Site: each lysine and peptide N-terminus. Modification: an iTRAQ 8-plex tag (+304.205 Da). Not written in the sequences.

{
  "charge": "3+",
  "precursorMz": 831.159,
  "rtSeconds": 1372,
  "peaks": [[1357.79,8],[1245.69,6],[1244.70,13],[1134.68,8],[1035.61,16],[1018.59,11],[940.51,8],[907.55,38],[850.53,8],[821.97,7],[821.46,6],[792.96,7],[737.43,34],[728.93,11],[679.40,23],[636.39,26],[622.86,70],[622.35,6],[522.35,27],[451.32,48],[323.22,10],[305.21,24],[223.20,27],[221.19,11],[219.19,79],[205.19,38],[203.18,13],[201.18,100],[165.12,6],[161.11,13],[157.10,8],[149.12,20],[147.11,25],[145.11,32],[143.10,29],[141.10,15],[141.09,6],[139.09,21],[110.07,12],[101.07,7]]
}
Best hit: KYQTDIVQGLTNAK
Conf.: confident, 99%
Close rivals: n/a
Matched intensity: 45%
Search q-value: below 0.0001
Protein match: Sodium/potassium-transporting ATPase subunit alpha (A0A3Q1G984)
Organism: Acanthochromis polyacanthus
Peak assignments: y1 = 451.32, y2 = 522.35, y3 = 636.39, y4 = 737.43, y5 = 850.53, y6 = 907.55, y7 = 1035.61, y8 = 1134.68, b5 = 1244.70, b5++ = 622.86, b6 = 1357.79, b6++ = 679.40, b7++ = 728.93, b8++ = 792.96, b9++ = 821.46, y7-NH3 = 1018.59, imm. Q = 101.07, cleaved tag = 305.21, b9++ isotope = 821.97

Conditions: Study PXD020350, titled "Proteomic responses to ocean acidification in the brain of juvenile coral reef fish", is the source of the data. Species sampled: Acanthochromis polyacanthus. The proteins underwent trypsin digestion. Instrument: Q Exactive HF.